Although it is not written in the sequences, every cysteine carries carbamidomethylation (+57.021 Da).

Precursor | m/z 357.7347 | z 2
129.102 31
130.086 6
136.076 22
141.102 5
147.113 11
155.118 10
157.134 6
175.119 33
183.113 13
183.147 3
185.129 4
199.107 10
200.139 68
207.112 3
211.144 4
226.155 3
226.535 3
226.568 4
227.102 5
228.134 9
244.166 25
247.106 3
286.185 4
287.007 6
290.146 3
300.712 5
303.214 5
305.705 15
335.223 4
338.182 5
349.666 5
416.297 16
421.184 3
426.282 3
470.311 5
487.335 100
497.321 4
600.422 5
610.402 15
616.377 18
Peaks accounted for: y4 487.335, a3 200.139, y1-H2O 129.102, y3 416.297, y1 147.113, b3 228.134, int IA-CO 157.134, y1-NH3 130.086, y5 2+ 300.712, y5 600.422, y4-NH3 470.311, int IA 185.129
Suggested sequence: GGIARIK
Certainty: 90%
Molecular formula: C31H59N11O8 | Theoretical neutral mass: 713.4548 Da | Mass error: +0.1 ppm | Matched intensity: 53% | Protein: DEAD/DEAH box helicase (ENT78_11050, A0A7V4KFA4) | Species: Fervidobacterium pennivorans | Neutral mass: 713.455 Da | Stretches of unproven order: R5-I6

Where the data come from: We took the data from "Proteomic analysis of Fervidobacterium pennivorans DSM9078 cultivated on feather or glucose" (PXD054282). The specimen is from Fervidobacterium pennivorans DSM 9078. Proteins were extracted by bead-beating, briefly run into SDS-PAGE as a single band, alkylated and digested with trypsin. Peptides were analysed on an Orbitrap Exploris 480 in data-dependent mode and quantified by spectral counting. Experimental condition: strain: DSM 9078; genome: CP003260. Proteins were digested with trypsin. Mass spectrometer used: Orbitrap Exploris 480.